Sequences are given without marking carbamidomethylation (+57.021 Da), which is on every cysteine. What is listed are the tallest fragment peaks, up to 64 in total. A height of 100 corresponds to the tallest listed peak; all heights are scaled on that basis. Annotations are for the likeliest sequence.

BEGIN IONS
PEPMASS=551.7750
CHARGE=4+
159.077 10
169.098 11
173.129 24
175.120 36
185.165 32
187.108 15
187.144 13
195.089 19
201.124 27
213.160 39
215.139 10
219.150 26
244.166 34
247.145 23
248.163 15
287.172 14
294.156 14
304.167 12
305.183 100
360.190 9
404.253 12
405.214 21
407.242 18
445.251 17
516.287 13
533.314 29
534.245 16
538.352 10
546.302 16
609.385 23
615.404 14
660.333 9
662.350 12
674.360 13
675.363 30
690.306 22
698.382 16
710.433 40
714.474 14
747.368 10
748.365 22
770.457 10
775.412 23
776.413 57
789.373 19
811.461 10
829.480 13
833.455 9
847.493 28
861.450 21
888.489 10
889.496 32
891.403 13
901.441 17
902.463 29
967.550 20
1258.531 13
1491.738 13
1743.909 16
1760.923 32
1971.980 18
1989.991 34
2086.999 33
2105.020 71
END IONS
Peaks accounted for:
- 175.120: y1 +R
- 538.352: y4 +LIH
- 609.385: y5 +A
- 710.433: y6 +T
- 847.493: y7 +H
- 1491.738: y14
- 1760.923: y16 +LR
- 1989.991: y18 +ND
- 2105.020: y19 +D
- 829.480: y7-H2O
- 660.333: y12-H2O^2
- 1743.909: y16-NH3
- 1971.980: y18-H2O
- 2086.999: y19-H2O
- 187.108: a2
Ranked matches:
* VDNDLRPGAACGMHTALIHR, 90%
Theoretical neutral mass: 2203.0739 Da
Error: -1.4 ppm
Intensity explained: 28%
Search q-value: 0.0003

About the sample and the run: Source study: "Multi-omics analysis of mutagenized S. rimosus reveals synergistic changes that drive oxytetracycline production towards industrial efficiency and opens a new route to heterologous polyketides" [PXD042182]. The sample is from Streptomyces rimosus subsp. rimosus. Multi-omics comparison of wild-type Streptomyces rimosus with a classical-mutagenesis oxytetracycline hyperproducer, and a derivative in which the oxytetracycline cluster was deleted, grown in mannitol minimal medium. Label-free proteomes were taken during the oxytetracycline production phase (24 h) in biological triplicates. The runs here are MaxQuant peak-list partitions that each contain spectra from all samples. Recorded for this sample: material: cells. Peptides were produced with trypsin as the protease. MS/MS acquired on Q Exactive HF. Fragment m/z values are singly charged equivalents where a charge could be assigned, and as recorded otherwise.